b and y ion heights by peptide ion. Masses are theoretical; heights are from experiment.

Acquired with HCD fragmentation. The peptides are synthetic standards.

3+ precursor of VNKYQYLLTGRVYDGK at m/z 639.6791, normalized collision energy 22
147.113, 13% <y1+>;
204.134, 73% <y2+>;
214.119, 20% <b2+>;
342.214, 13% <b3+>;
505.277, 7% <b4+>;
633.336, 20% <b5+>;
642.851, 13% <y11++>;
706.880, 27% <y12++>;
788.412, 80% <y13++>;
852.459, 53% <y14++>;
857.452, 100% <b14++>;
895.463, 7% <y8+>;
909.483, 13% <b7+>

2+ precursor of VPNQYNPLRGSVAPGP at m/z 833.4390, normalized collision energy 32
116.071, 16% <y1+>;
173.092, 27% <y2+>;
197.128, 4% <b2+>;
270.145, 100% <y3+>;
311.171, 3% <b3+>;
341.182, 13% <y4+>;
439.230, 6% <b4+>;
541.791, 1% <b9++>;
602.293, 3% <b5+>;
613.817, 9% <b11++>;
614.328, 4% <y12++>;
663.352, 5% <b12++>;
698.870, 7% <b13++>;
716.336, 5% <b6+>;
740.405, 2% <y8+>;
775.907, 3% <b15++>;
783.905, 3% <y15++>;
853.489, 2% <y9+>;
950.542, 19% <y10+>;
1064.585, 15% <y11+>;
1082.574, 3% <b9+>;
1226.628, 5% <b11+>;
1227.648, 14% <y12+>;
1325.696, 10% <b12+>;
1355.707, 4% <y13+>;
1396.733, 46% <b13+>;
1469.750, 6% <y14+>

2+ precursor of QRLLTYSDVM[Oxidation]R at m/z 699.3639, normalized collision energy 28
175.119, 29% <y1+>;
285.167, 19% <b2+>;
398.251, 3% <b3+>;
421.223, 72% <y3+>;
489.256, 4% <b8++>;
511.335, 7% <b4+>;
536.250, 3% <y4+>;
612.383, 3% <b5+>;
623.282, 4% <y5+>;
635.335, 5% <y10++>;
775.446, 6% <b6+>;
786.345, 6% <y6+>;
862.478, 4% <b7+>;
887.393, 10% <y7+>;
977.505, 100% <b8+>;
1000.477, 6% <y8+>;
1076.573, 12% <b9+>;
1113.561, 13% <y9+>;
1223.609, 7% <b10+>

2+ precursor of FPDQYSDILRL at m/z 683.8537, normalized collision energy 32
245.128, 14% <b2+>;
288.203, 11% <y2+>;
360.155, 17% <b3+>;
401.287, 14% <y3+>;
488.214, 12% <b4+>;
504.280, 1% <y8++>;
514.371, 29% <y4+>;
610.320, 100% <y10++>;
618.306, 7% <b10++>;
629.398, 17% <y5+>;
651.277, 4% <b5+>;
716.430, 68% <y6+>;
853.336, 5% <b7+>;
879.493, 67% <y7+>;
966.420, 2% <b8+>;
1007.552, 33% <y8+>;
1122.579, 71% <y9+>;
1219.632, 15% <y10+>

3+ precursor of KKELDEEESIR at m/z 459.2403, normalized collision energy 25
129.102, 7% <b2++>;
175.119, 27% <y1+>;
188.121, 3% <y3++>;
250.166, 1% <b4++>;
252.642, 3% <y4++>;
257.197, 2% <b2+>;
288.203, 13% <y2+>;
307.679, 21% <b5++>;
317.164, 4% <y5++>;
372.200, 14% <b6++>;
375.235, 82% <y3+>;
381.685, 3% <y6++>;
386.240, 3% <b3+>;
436.722, 26% <b7++>;
439.199, 2% <y7++>;
495.741, 1% <y8++>;
499.324, 6% <b4+>;
501.243, 14% <b8++>;
504.278, 100% <y4+>;
544.759, 3% <b9++>;
614.351, 11% <b5+>;
624.309, 11% <y10++>;
633.320, 39% <y5+>;
743.393, 7% <b6+>;
762.363, 13% <y6+>;
872.436, 4% <b7+>;
877.390, 2% <y7+>

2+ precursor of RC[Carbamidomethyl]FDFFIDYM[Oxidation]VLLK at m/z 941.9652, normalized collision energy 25
579.234, 100% <b4+>;
706.294, 100% <b10++>;
755.828, 100% <b11++>;
782.448, 50% <y6+>;
1101.482, 100% <b8+>

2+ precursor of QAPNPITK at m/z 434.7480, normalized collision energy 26
147.113, 8% <y1+>;
200.103, 16% <b2+>;
248.160, 19% <y2+>;
335.200, 100% <y6++>;
361.245, 2% <y3+>;
458.297, 47% <y4+>;
572.340, 11% <y5+>;
669.393, 92% <y6+>;
740.430, 4% <y7+>

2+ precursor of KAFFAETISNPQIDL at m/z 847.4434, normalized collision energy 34
132.102, 20% <y1+>;
247.129, 33% <y2+>;
347.208, 20% <b3+>;
360.213, 7% <y3+>;
494.276, 27% <b4+>;
565.313, 27% <b5+>;
585.324, 47% <y5+>;
603.811, 27% <b11++>;
694.356, 40% <b6+>;
781.896, 53% <b14++>;
795.404, 53% <b7+>;
908.488, 53% <b8+>;
995.520, 40% <b9+>;
1109.563, 100% <b10+>;
1334.674, 20% <b12+>

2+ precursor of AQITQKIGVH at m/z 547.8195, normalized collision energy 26
156.077, 73% <y1+>;
200.103, 100% <b2+>;
255.145, 4% <y2+>;
312.167, 17% <y3+>;
313.187, 17% <b3+>;
391.730, 6% <y7++>;
414.235, 4% <b4+>;
425.251, 14% <y4+>;
448.272, 43% <y8++>;
512.301, 11% <y9++>;
542.293, 3% <b5+>;
553.346, 13% <y5+>;
681.404, 20% <y6+>;
782.452, 83% <y7+>;
783.472, 36% <b7+>;
840.494, 5% <b8+>;
895.536, 67% <y8+>;
939.562, 25% <b9+>

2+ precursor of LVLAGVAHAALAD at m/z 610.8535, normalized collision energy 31
134.045, 12% <y1+>;
205.082, 27% <y2+>;
213.160, 100% <b2+>;
318.166, 5% <y3+>;
326.244, 28% <b3+>;
381.237, 2% <b8++>;
397.281, 9% <b4+>;
416.756, 5% <b9++>;
452.274, 7% <b10++>;
504.777, 3% <y11++>;
597.299, 11% <y6+>;
668.336, 14% <y7+>;
761.467, 3% <b8+>;
767.405, 4% <y8+>;
824.426, 33% <y9+>;
832.504, 7% <b9+>;
895.463, 36% <y10+>;
903.541, 28% <b10+>;
1008.547, 52% <y11+>;
1016.625, 16% <b11+>;
1087.662, 3% <b12+>;
1107.616, 4% <y12+>

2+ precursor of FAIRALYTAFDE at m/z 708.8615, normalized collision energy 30
148.060, 39% <y1+>;
219.113, 47% <b2+>;
410.156, 36% <y3+>;
418.245, 8% <b7++>;
468.769, 8% <b8++>;
481.193, 8% <y4+>;
488.298, 11% <b4+>;
504.287, 6% <b9++>;
559.335, 100% <b5+>;
582.241, 6% <y5+>;
672.419, 36% <b6+>;
835.482, 47% <b7+>;
936.530, 44% <b8+>;
1007.567, 97% <b9+>;
1154.636, 44% <b10+>;
1198.610, 11% <y10+>;
1269.663, 19% <b11+>